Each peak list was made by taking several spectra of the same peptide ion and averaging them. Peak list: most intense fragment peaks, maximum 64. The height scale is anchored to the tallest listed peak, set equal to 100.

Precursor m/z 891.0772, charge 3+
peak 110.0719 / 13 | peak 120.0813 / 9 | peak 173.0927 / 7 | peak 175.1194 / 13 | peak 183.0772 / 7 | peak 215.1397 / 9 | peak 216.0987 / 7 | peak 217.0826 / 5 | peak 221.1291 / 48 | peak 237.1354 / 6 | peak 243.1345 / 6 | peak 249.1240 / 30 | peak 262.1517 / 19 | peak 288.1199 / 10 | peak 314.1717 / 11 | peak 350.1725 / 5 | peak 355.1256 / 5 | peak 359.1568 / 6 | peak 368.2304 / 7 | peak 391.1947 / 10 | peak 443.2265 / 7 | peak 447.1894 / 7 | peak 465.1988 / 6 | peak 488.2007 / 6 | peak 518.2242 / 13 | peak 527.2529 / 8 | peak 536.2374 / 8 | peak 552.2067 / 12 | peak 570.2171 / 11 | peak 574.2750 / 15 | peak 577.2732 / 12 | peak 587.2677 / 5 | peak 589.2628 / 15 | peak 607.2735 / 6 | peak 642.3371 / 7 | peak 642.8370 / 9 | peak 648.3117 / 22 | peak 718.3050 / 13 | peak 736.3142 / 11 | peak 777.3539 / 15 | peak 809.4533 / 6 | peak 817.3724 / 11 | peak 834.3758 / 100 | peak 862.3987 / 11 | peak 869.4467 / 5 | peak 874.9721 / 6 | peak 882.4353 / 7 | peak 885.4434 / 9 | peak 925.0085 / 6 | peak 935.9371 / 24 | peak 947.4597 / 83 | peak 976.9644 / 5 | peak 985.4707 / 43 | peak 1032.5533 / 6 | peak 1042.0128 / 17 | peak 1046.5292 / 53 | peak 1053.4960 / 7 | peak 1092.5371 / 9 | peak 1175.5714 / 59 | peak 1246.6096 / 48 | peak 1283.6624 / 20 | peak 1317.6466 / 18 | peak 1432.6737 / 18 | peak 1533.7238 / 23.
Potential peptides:
* EAGDN(deam)TIVFTNFVDFDSSWGHRR, probable
Mods: deamidation on N5; Explained intensity: 20%; Bond coverage: 8 of 22; Protein match: Phosphopentomutase (deoB, P0A6K6); Location: 291-313; Protein's organism: Escherichia coli
Peak assignments: 110.0719 H immonium | 120.0813 F immonium | 173.0927 a2 | 175.1194 y1 | 183.0772 b2-H2O | 355.1256 b4-H2O | 391.1947 y6-NH3^2+ | 443.2265 y7^2+ | 574.2750 y9^2+ | 862.3987 y14^2+ | 885.4434 y7 | 935.9371 y15^2+ | 976.9644 y16-NH3^2+ | 985.4707 y16^2+ | 1042.0128 y17^2+ | 1092.5371 y18^2+

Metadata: The sample was prepared from Escherichia coli. The experiment used HCD for fragmentation.